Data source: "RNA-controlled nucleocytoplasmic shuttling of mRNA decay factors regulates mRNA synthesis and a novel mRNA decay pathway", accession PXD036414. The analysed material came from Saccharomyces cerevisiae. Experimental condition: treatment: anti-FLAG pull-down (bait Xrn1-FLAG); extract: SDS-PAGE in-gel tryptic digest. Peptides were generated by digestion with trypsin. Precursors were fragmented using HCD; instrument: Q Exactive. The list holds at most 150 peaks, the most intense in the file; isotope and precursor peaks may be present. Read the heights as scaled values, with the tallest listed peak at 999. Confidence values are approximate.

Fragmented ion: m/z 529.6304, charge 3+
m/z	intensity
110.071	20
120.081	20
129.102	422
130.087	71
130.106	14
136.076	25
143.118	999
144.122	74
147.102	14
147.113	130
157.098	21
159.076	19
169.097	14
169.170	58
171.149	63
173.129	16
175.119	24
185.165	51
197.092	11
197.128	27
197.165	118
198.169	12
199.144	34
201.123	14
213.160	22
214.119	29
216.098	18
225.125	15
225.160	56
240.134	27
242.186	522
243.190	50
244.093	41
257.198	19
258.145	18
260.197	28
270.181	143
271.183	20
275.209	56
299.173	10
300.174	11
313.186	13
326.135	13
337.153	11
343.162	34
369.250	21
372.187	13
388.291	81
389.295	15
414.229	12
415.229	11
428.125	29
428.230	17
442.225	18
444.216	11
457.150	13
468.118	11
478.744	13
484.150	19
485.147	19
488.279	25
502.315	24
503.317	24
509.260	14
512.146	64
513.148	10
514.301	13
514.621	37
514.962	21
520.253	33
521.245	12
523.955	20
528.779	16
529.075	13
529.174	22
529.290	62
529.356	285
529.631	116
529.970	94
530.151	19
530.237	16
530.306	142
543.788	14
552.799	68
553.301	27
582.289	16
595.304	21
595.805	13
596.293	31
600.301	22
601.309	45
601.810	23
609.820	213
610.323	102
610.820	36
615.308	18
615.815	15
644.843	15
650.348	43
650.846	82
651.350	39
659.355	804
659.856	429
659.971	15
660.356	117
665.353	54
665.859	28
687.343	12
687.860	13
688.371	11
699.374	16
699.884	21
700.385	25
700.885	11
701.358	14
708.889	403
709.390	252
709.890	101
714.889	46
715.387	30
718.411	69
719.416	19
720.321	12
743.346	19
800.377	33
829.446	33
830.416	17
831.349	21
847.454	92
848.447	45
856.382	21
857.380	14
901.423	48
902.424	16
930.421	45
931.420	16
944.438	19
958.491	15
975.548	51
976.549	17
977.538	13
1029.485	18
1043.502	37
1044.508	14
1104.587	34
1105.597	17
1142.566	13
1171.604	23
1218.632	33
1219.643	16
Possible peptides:
1. [+57.0215]-IVVNEKESQDLKK (80%)
Neutral mass: 1585.869 Da
Fragment ions: 129.102 [y1-H2O]; 130.087 [y1-NH3]; 130.106 [y1-H2O iso1]; 143.118 [a1]; 144.122 [a1 iso1]; 147.113 [y1]; 171.149 [VV-CO internal]; 199.144 [VV internal]; 214.119 [VN internal]; 216.098 [SQ internal]; 240.134 [EK-H2O internal]; 242.186 [a2]; 243.190 [a2 iso1]; 244.093 [NE internal]; 257.198 [y2-H2O]; 258.145 [EK internal]; 270.181 [b2]; 271.183 [b2 iso1]; 275.209 [y2]; 313.186 [VVN internal]; 343.162 [VNE internal]; 369.250 [b3]; 372.187 [NEK internal]; 388.291 [y3]; 389.295 [y3 iso1]; 488.279 [y8(2+)]; 503.317 [y4]; 523.955 [precursor-NH3(3+)]; 529.631 [precursor(3+)]; 529.970 [precursor(3+) iso1]; 530.306 [precursor(3+) iso2]; 552.799 [y9(2+)]; 553.301 [y9(2+) iso1]; 595.304 [b5-NH3]; 600.301 [b10(2+)]; 601.309 [y10-NH3(2+)]; 601.810 [y10-NH3(2+) iso1]; 609.820 [y10(2+)]; 610.323 [y10(2+) iso1]; 610.820 [y10(2+) iso2]; 650.348 [y11-H2O(2+)]; 650.846 [y11-NH3(2+)]; 651.350 [y11-NH3(2+) iso1]; 659.355 [y11(2+)]; 659.856 [y11(2+) iso1]; 660.356 [y11(2+) iso2]; 699.884 [y12-H2O(2+)]; 700.385 [y12-H2O(2+) iso1]; 700.885 [y12-H2O(2+) iso2]; 708.889 [y12(2+)]; 709.390 [y12(2+) iso1]; 709.890 [y12(2+) iso2]; 718.411 [y6]; 719.416 [y6 iso1]; 829.446 [y7-H2O]; 847.454 [y7]; 975.548 [y8]; 976.549 [y8 iso1]; 1104.587 [y9]; 1105.597 [y9 iso1]; 1218.632 [y10]; 1219.643 [y10 iso1]